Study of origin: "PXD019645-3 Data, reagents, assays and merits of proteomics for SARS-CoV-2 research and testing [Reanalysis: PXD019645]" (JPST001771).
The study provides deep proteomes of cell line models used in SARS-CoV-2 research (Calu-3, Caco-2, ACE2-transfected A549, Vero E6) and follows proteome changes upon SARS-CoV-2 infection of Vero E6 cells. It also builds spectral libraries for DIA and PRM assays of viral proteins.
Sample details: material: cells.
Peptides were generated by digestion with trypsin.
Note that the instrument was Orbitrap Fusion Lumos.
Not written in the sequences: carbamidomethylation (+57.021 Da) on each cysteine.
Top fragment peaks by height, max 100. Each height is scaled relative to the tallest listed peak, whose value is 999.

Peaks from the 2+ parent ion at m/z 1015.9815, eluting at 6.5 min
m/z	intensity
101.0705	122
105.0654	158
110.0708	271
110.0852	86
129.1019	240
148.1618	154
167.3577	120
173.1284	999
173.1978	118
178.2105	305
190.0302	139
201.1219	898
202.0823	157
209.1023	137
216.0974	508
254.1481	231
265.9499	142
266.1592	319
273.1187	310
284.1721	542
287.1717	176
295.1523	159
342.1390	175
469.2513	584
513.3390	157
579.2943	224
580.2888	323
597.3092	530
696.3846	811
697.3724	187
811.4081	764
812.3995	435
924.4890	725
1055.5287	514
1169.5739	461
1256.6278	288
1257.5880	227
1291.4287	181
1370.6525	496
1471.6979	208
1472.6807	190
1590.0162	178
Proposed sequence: SLSQGSTNSNMLDVQGGAHK
Match confidence: confident, 99%
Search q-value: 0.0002
Observed mass: 2029.948 Da
Residues whose order the peaks leave open: S1-L2, S3-S6, N8-S9, G16-A18, H19-K20
Identified fragments: 173.1284: a2, 201.1219: b2, 696.3846: y7, 811.4081: y8, 924.4890: y9, 469.2513: y5, 284.1721: y2, 597.3092: y6, 1055.5287: y10, 216.0974: int SQ, 1370.6525: y13, 1169.5739: y11, 580.2888: y6-NH3, 266.1592: y2-H2O, 273.1187: int SQG, 110.0708: H immonium, 129.1019: y1-H2O, 1471.6979: y14, 202.0823: int NS, 209.1023: int AH, 101.0705: Q immonium